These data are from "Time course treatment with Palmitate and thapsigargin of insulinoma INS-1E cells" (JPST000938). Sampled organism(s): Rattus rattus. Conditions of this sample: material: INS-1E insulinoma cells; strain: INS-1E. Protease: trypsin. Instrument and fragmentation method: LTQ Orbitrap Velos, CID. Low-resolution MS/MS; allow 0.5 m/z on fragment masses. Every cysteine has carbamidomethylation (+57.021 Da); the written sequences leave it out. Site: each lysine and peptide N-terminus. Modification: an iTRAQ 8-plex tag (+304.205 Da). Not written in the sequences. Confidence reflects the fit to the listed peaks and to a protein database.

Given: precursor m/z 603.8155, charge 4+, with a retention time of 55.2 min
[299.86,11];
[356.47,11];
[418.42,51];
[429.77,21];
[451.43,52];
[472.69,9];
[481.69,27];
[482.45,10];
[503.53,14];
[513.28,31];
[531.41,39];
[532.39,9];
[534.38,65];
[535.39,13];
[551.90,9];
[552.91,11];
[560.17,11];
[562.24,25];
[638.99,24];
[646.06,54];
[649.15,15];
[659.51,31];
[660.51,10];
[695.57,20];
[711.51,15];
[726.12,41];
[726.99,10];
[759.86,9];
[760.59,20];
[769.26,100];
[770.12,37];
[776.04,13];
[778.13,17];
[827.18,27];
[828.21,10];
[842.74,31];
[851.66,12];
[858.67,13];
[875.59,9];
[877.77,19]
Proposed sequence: IIGATDSCGDLM[+15.9949]FLM[+15.9949]K - confident, 99%
Modifications: oxidation on M12 and oxidation on M15; Monoisotopic mass: 2411.2360 Da; Error: -1.3 ppm; Explained intensity: 67%; Cleavages seen: 11 of 15; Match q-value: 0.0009; Observed mass: 2411.233 Da
Ion assignments:
[299.86,11] [y2++];
[356.47,11] [y3++];
[418.42,51] [b1];
[429.77,21] [unknown];
[451.43,52] [y1];
[472.69,9] [unknown];
[481.69,27] [unknown];
[482.45,10] [unknown];
[503.53,14] [y5++ or a2];
[513.28,31] [unknown];
[531.41,39] [b2];
[532.39,9] [b2 M+1];
[534.38,65] [unknown];
[535.39,13] [unknown];
[551.90,9] [unknown];
[552.91,11] [b8-H2O++];
[560.17,11] [unknown];
[562.24,25] [unknown];
[638.99,24] [b10-H2O++];
[646.06,54] [y8++];
[649.15,15] [unknown];
[659.51,31] [b4];
[660.51,10] [b4 M+1];
[695.57,20] [b11-H2O++];
[711.51,15] [y3];
[726.12,41] [y9++];
[726.99,10] [unknown];
[759.86,9] [unknown];
[760.59,20] [b5];
[769.26,100] [y10++ or b12-H2O++];
[770.12,37] [unknown];
[776.04,13] [unknown];
[778.13,17] [b12++];
[827.18,27] [y11++];
[828.21,10] [unknown];
[842.74,31] [b13-H2O++];
[851.66,12] [b13++];
[858.67,13] [y4];
[875.59,9] [b6];
[877.77,19] [y12++]